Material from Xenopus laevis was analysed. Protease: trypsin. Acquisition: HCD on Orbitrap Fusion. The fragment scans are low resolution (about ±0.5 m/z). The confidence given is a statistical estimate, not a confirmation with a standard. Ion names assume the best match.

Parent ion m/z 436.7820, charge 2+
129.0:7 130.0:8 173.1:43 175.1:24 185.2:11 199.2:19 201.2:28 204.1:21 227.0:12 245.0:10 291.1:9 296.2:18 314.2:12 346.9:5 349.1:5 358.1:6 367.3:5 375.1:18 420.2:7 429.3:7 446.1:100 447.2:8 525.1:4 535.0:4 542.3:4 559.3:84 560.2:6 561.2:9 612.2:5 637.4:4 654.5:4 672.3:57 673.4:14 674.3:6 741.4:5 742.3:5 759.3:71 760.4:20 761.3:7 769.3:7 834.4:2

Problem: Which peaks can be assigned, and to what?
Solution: y1+ 175.1 | y3+ 375.1 | y4+ 446.1 | y5+ 559.3 | y6+ 672.3 | y7+ 759.3 | b2+ 201.2 | b3+ 314.2 | y2-NH3+ 245.0 | y3-NH3+ 358.1 | y4-NH3+ 429.3 | y5-NH3+ 542.3 | y6-H2O+ 654.5 | y7-H2O+ 741.4 | b3-H2O+ 296.2 | a2+ 173.1 | y4+ isotope 447.2 | y5+ isotope 560.2 | y6+ isotope 673.4 | y7+ isotope 760.4

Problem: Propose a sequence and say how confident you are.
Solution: LSLLALSR 99%

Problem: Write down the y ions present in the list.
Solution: y1, y3, y4, y5, y6 and y7.

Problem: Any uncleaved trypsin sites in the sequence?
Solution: No.

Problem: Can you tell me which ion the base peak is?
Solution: The ion observed at m/z 446.1 is y4+. It represents the last 4 residues (ALSR), charge 1+.